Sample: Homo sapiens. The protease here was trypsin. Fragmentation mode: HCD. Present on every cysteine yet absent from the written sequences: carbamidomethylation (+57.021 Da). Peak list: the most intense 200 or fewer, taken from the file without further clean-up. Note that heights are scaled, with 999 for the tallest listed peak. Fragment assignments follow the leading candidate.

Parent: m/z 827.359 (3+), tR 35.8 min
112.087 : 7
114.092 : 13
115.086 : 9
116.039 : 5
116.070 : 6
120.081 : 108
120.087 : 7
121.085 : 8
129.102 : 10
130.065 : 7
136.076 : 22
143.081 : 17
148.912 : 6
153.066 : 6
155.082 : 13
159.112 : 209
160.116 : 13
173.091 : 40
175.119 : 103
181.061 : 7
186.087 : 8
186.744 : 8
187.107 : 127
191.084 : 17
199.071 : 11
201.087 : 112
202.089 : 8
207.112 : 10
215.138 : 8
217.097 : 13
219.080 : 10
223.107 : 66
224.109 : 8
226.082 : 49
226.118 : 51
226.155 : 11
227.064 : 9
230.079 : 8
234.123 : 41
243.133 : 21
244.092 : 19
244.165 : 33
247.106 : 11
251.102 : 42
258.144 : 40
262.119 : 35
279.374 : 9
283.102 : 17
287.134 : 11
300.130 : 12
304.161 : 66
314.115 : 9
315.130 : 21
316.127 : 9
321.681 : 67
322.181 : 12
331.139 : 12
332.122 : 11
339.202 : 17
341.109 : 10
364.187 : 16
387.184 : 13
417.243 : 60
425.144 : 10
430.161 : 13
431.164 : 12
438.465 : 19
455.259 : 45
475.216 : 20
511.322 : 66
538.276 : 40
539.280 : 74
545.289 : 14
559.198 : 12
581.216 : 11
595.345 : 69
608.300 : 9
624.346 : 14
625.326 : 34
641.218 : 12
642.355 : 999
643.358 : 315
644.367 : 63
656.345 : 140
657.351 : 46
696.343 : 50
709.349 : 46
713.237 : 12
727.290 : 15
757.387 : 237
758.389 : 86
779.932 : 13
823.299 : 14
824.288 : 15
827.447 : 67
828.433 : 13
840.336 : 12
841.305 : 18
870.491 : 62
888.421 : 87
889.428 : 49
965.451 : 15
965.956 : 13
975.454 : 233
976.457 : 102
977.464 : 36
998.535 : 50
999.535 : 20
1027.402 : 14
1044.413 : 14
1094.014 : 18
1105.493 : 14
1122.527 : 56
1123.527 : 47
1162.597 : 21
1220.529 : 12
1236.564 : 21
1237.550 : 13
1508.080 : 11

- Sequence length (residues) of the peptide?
  Its length is 22 residues.

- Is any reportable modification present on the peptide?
  No, nothing to report.

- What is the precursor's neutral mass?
  Neutral mass: 2479.055 Da; formula: (m/z − 1.00728) × 3.

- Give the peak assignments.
  y5 = 642.355 | y5+i = 643.358 | y6 = 757.387 | y8 = 975.454 | a2 = 159.112 | b2 = 187.107 | AE internal = 201.087 | imm. F = 120.081 | y1 = 175.119 | y8+i = 976.457 | y7 = 888.421 | y6+i = 758.389 | y5^2 = 321.681 | y2 = 304.161 | y5+2i = 644.367 | y3 = 417.243 | y9 = 1122.527 | PQ internal = 226.118 | EN-18 internal = 226.082 | y7+i = 889.428 | y9+i = 1123.527 | NF-28 internal = 234.123 | AE-28 internal = 173.091 | b3 = 258.144 | y8+2i = 977.464 | NF internal = 262.119 | y5-17 = 625.326 | AEN internal = 315.130 | LE internal = 243.133 | y10 = 1236.564 | EN internal = 244.092 | SM-28 internal = 191.084 | PQL internal = 339.202 | b7-18 = 727.290 | b10 = 1044.413 | y5-18 = 624.346 | b10-17 = 1027.402 | y9-17 = 1105.493 | b4 = 387.184 | a2+i = 160.116 | NGQ internal = 300.130 | y5^2+i = 322.181 | y2-17 = 287.134 | SM internal = 219.080 | LE-28 internal = 215.138 | imm. F+i = 121.085 | GQ internal = 186.087 | ND internal = 230.079 | AE internal+i = 202.089 | imm. R-17 = 112.087

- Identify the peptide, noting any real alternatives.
  - SVAENDENGQAENFSMDPQLER (99%)

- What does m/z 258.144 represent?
  The peak at m/z 258.144 belongs to b3, i.e. the first 3 residues (SVA), charge 1+.

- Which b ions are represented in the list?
  b2, b3, b4 and b10.

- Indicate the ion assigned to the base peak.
  What appears at m/z 642.355 is y5, namely the last 5 residues (PQLER), charge 1+.